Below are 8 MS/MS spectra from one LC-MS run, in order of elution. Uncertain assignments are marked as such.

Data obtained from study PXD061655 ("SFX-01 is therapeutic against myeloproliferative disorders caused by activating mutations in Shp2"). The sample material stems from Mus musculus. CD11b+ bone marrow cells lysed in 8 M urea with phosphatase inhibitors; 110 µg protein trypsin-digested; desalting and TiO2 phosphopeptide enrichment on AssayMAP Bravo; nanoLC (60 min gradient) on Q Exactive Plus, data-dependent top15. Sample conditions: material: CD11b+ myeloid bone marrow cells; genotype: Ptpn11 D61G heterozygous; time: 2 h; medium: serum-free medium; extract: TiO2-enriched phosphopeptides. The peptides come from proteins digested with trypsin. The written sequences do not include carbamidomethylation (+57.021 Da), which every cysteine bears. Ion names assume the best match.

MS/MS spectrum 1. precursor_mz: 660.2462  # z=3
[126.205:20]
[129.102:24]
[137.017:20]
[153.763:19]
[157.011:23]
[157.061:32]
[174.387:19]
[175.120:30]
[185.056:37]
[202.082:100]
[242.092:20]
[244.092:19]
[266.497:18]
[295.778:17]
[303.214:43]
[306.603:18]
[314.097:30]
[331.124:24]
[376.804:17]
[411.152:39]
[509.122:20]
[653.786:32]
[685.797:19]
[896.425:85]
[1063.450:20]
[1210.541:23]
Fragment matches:
175.120 → y1 +R
303.214 → y2 +K
896.425 → y7
202.082 → b2 +SN
331.124 → b3 +E
653.786 → y11-H3PO4²⁺
185.056 → b2-NH3
314.097 → b3-NH3
244.092 → int NE
Leading candidate: SNEEDPES(ph)DPDDHEKR (0.90)
Chemical formula: C74H112N23O39P
Monoisotopic mass: 1977.7225 Da
Explained intensity: 52%
Measured neutral mass: 1977.717 Da

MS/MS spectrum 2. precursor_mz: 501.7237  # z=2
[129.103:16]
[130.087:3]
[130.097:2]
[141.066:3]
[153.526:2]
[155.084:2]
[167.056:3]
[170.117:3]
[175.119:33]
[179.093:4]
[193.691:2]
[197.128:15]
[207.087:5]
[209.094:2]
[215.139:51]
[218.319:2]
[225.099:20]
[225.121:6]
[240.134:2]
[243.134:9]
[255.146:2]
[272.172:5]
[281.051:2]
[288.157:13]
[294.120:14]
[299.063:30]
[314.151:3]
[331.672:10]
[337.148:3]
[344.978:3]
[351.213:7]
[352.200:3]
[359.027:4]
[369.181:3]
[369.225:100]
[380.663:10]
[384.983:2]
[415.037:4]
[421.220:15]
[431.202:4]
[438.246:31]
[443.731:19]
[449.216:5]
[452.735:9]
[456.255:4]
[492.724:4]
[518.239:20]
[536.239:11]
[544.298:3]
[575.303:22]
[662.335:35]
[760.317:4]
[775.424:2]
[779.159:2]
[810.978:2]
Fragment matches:
175.119 → y1 +R
272.172 → y2 +P
369.225 → y3 +P
337.148 → y5²⁺ +HS(ph)
760.317 → y6 +S
380.663 → y6²⁺
243.134 → b2 +EL
255.146 → y2-NH3
351.213 → y3-H2O
352.200 → y3-NH3
438.246 → y4-H3PO4
575.303 → y5-H3PO4
288.157 → y5-H3PO4²⁺
662.335 → y6-H3PO4
331.672 → y6-H3PO4²⁺
775.424 → y7-H3PO4
225.121 → b2-H2O
449.216 → b4-H2O
215.139 → a2
452.735 → prec-H3PO4²⁺
492.724 → prec-H2O²⁺
207.087 → int SH-H2O
225.099 → int SH
Leading candidate: ELSHS(ph)PPR (0.99)
Chemical formula: C39H64N13O16P
Monoisotopic mass: 1001.4332 Da
Explained intensity: 65%
Measured neutral mass: 1001.433 Da

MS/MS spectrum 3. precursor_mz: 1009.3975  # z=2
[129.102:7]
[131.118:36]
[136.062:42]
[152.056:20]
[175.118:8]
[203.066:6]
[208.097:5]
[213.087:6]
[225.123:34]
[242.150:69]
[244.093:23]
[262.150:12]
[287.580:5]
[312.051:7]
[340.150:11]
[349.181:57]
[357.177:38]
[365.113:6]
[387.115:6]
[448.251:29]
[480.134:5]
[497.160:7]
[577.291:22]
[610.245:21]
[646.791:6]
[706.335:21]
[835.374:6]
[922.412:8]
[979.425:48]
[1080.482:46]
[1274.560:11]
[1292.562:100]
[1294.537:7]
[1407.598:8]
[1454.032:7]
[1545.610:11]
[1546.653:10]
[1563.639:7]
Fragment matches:
175.118 → y1 +R
262.150 → y2 +S
349.181 → y3 +S
448.251 → y4 +V
577.291 → y5 +E
706.335 → y6 +E
835.374 → y7 +E
922.412 → y8 +S
979.425 → y9 +G
1080.482 → y10 +T
1292.562 → y12 +PD
646.791 → y12²⁺
1407.598 → y13 +D
242.150 → b2 +LQ
357.177 → b3 +D
1274.560 → y12-H2O
1563.639 → y15-H3PO4
225.123 → b2-NH3
340.150 → b3-NH3
203.066 → int DS
213.087 → int DP
244.093 → int QD
Leading candidate: LQDSS(ph)DPDTGSEEEVSSR (0.60); or LQDS(ph)SDPDTGSEEEVSSR (0.35)
The site of the modification is ambiguous.
Measured neutral mass: 2016.780 Da

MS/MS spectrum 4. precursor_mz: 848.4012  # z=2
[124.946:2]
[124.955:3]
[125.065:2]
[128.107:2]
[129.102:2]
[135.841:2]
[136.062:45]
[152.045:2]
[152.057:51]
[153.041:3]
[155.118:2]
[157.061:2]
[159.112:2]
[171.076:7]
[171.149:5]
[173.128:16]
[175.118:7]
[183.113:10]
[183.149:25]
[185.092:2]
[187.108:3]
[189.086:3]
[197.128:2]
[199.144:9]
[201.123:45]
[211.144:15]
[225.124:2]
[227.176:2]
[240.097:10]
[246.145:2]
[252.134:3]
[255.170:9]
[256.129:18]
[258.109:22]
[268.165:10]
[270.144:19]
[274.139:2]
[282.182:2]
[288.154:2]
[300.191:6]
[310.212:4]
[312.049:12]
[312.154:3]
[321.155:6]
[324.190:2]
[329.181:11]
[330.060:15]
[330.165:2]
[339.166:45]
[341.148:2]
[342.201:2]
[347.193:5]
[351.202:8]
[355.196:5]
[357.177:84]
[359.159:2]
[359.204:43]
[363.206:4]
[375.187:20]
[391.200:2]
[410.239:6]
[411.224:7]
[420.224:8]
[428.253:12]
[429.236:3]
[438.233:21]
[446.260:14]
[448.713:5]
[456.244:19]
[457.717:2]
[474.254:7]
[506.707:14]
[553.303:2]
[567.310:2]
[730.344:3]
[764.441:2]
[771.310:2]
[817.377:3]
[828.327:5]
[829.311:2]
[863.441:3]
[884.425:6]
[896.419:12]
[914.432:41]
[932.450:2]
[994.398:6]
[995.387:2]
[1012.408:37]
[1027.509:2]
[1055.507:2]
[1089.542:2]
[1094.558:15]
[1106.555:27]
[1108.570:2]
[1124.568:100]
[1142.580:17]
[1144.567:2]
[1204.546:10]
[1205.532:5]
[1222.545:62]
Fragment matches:
175.118 → y1 +R
359.204 → y3 +PS
771.310 → y7
828.327 → y8 +G
1012.408 → y10 +PS
506.707 → y10²⁺
1222.545 → y12 +PL
201.123 → b2 +VT
288.154 → b3 +S
375.187 → b4 +S
474.254 → b5 +V
730.344 → y8-H3PO4
817.377 → y9-H3PO4
914.432 → y10-H3PO4
994.398 → y10-H2O
995.387 → y10-NH3
457.717 → y10-H3PO4²⁺
1027.509 → y11-H3PO4
1124.568 → y12-H3PO4
1204.546 → y12-H2O
1205.532 → y12-NH3
183.113 → b2-H2O
270.144 → b3-H2O
357.177 → b4-H2O
456.244 → b5-H2O
553.303 → b6-H2O
173.128 → a2
347.193 → a4
446.260 → a5
159.112 → int SV-CO
171.076 → int TS-H2O
183.149 → int PL-CO
185.092 → int PS
187.108 → int SV
189.086 → int TS
197.128 → int VP
211.144 → int PL
256.129 → int SSV-H2O
274.139 → int SSV
310.212 → int VPL
355.196 → int LPSG
Leading candidate: VTSSVPLPSGGTSS(ph)PSR (0.85); or VTSSVPLPSGGTS(ph)SPSR (0.10)
The site of the modification is ambiguous.
Chemical formula: C67H115N20O29P
Monoisotopic mass: 1694.7876 Da
Explained intensity: 59%
Measured neutral mass: 1694.788 Da

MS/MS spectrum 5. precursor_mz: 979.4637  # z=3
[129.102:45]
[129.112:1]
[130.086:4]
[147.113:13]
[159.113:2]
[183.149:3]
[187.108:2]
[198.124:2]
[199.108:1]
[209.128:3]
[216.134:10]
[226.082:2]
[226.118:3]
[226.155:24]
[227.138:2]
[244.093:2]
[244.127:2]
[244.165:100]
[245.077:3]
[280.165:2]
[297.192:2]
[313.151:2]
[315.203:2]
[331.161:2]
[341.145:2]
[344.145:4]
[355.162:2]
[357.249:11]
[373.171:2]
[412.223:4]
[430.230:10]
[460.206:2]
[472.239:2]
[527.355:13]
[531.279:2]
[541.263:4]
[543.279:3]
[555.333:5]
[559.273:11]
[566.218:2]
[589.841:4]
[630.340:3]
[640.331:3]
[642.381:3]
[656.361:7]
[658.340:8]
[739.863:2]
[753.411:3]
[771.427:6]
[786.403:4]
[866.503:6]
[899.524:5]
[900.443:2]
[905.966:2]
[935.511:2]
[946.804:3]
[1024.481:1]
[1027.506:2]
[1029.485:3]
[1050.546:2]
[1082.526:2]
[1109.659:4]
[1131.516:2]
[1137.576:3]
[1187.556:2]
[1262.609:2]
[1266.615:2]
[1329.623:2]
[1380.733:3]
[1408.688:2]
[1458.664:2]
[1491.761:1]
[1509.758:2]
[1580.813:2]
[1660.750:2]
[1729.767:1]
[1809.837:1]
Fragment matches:
147.113 → y1 +K
244.165 → y2 +P
357.249 → y3 +L
527.355 → y5 +GL
642.381 → y6 +D
771.427 → y7 +E
899.524 → y8 +K
1109.659 → y10 +PL
555.333 → y10²⁺
739.863 → y13²⁺ +SDS(ph)
187.108 → b2 +VS
315.203 → b3 +K
430.230 → b4 +D
559.273 → b5 +E
658.340 → b6 +V
786.403 → b7 +Q
900.443 → b8 +N
1029.485 → b9 +E
1187.556 → b11 +GT
1329.623 → b13 +AA
1458.664 → b14 +E
1660.750 → b16 +SD
129.102 → y1-H2O
130.086 → y1-NH3
226.155 → y2-H2O
227.138 → y2-NH3
753.411 → y7-H2O
589.841 → y11-H3PO4²⁺
1380.733 → y13-H3PO4
1580.813 → y15-H3PO4
1131.516 → y21-NH3²⁺
1262.609 → y24-H3PO4²⁺
297.192 → b3-H2O
412.223 → b4-H2O
541.263 → b5-H2O
640.331 → b6-H2O
1729.767 → b17-H3PO4
159.113 → a2
531.279 → a5
946.804 → prec-H3PO4³⁺
198.124 → int SK-H2O
216.134 → int SK
226.082 → int NE-H2O
244.093 → int NE
245.077 → int DE
313.151 → int SKD-H2O
331.161 → int SKD
344.145 → int DEV
355.162 → int KDE-H2O
373.171 → int KDE
460.206 → int SKDE
472.239 → int KDEV
Leading candidate: VSKDEVQNEGTAAESDS(ph)PLKEDGLLPK (0.95); or VSKDEVQNEGTAAES(ph)DSPLKEDGLLPK (0.05)
The site of the modification is ambiguous.
Chemical formula: C120H199N32O51P
Monoisotopic mass: 2935.3700 Da
Explained intensity: 86%
Measured neutral mass: 2935.369 Da

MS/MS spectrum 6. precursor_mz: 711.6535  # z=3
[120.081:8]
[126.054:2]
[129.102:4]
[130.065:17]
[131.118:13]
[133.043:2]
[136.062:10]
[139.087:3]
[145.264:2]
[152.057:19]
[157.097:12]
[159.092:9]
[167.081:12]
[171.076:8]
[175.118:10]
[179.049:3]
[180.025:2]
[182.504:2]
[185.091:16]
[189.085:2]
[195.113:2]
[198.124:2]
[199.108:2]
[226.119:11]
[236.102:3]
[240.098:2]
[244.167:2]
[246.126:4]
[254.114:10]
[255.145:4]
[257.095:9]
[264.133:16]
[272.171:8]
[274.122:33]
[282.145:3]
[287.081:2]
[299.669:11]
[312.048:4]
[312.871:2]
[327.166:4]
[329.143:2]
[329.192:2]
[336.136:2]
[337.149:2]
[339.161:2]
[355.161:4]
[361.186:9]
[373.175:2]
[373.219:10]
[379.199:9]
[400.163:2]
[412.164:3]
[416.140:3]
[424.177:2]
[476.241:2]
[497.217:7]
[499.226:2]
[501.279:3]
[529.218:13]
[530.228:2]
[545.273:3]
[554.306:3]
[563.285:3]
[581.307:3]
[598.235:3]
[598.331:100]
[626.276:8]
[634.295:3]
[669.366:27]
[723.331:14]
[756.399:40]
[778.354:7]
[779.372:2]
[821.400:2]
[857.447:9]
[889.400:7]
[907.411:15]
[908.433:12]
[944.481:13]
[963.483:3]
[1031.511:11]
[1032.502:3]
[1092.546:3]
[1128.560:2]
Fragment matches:
175.118 → y1 +R
272.171 → y2 +P
373.219 → y3 +T
501.279 → y4 +Q
598.331 → y5 +P
299.669 → y5²⁺
669.366 → y6 +A
756.399 → y7 +S
857.447 → y8 +T
944.481 → y9 +S
1031.511 → y10 +S
1128.560 → y11 +P
274.122 → b2 +LC
255.145 → y2-NH3
581.307 → y5-NH3
529.218 → b4-H3PO4
626.276 → b5-H3PO4
723.331 → b6-H3PO4
907.411 → b8-H3PO4
246.126 → a2
157.097 → int PS-CO
167.081 → int PS-H2O
171.076 → int ST-H2O
185.091 → int PS
189.085 → int ST
195.113 → int PP
198.124 → int PQ-CO
199.108 → int TP
226.119 → int PQ
264.133 → int PPS-H2O
282.145 → int PPS
327.166 → int PQT
379.199 → int PPPS
563.285 → int PPPSPS
133.043 → imm(C(cam))
159.092 → imm(W)
Leading candidate: LCWS(ph)PPPSPSSTSAPQTPR (0.95)
Chemical formula: C89H138N25O32PS
Monoisotopic mass: 2131.9398 Da
Explained intensity: 67%
Measured neutral mass: 2131.939 Da

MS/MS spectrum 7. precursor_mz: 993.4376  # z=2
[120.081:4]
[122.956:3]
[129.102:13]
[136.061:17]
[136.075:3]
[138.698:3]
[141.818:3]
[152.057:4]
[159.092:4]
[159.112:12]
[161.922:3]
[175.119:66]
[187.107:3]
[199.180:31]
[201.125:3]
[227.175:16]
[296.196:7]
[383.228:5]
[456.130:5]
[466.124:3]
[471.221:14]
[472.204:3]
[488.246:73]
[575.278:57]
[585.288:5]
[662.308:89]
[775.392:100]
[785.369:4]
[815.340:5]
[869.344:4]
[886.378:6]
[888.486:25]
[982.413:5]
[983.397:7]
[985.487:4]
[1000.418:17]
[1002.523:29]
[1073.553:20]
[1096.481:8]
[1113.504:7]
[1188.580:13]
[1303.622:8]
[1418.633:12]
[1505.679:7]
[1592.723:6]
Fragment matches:
175.119 → y1 +R
488.246 → y4 +PTD
575.278 → y5 +S
662.308 → y6 +S
775.392 → y7 +L
888.486 → y8 +I
1002.523 → y9 +N
1073.553 → y10 +A
1188.580 → y11 +D
1303.622 → y12 +D
1418.633 → y13 +D
1505.679 → y14 +S
1592.723 → y15 +S
227.175 → b2 +LL
471.221 → y4-NH3
985.487 → y9-NH3
296.196 → b3-H3PO4
383.228 → b4-H3PO4
585.288 → b6-H3PO4
815.340 → b8-H3PO4
886.378 → b9-H3PO4
1000.418 → b10-H3PO4
1113.504 → b11-H3PO4
199.180 → a2
201.125 → int LS
Leading candidate: LLS(ph)SSDDDANILSSPTDR (0.90); or LLSS(ph)SDDDANILSSPTDR (0.05)
The site of the modification is ambiguous.
Chemical formula: C77H129N22O37P
Monoisotopic mass: 1984.8627 Da
Explained intensity: 85%
Measured neutral mass: 1984.861 Da

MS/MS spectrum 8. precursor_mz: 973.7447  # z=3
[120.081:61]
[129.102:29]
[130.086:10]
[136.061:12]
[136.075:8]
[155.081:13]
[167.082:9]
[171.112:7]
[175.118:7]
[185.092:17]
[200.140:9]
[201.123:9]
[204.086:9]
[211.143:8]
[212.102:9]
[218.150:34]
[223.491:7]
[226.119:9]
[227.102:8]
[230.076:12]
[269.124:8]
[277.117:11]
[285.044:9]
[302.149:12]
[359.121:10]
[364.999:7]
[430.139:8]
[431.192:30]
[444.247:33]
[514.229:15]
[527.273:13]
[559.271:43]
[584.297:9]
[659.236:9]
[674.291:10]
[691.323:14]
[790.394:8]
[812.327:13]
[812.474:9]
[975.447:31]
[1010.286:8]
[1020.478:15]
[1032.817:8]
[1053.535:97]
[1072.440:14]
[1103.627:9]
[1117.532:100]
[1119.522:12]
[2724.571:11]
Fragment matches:
218.150 → y2 +AK
444.247 → y4 +PE
1020.478 → y9
1117.532 → y10 +P
559.271 → y10²⁺
129.102 → y1-H2O
130.086 → y1-NH3
200.140 → y2-H2O
201.123 → y2-NH3
1053.535 → y10-CH4SO
527.273 → y10-CH4SO²⁺
430.139 → b4-H3PO4
659.236 → b6-H3PO4
1072.440 → b10-H3PO4
269.124 → int NPG
302.149 → int PGF
431.192 → int PGFE
120.081 → imm(F)
Leading candidate: MDS(ph)NTQGIENPGFETTPPFQGM(ox)PEAK (0.40); or MDSNTQGIENPGFETT(ph)PPFQGM(ox)PEAK (0.20); or MDSNTQGIENPGFET(ph)TPPFQGM(ox)PEAK (0.15); or MDSNT(ph)QGIENPGFETTPPFQGM(ox)PEAK (0.10)
The site of the modification is ambiguous.
Measured neutral mass: 2918.212 Da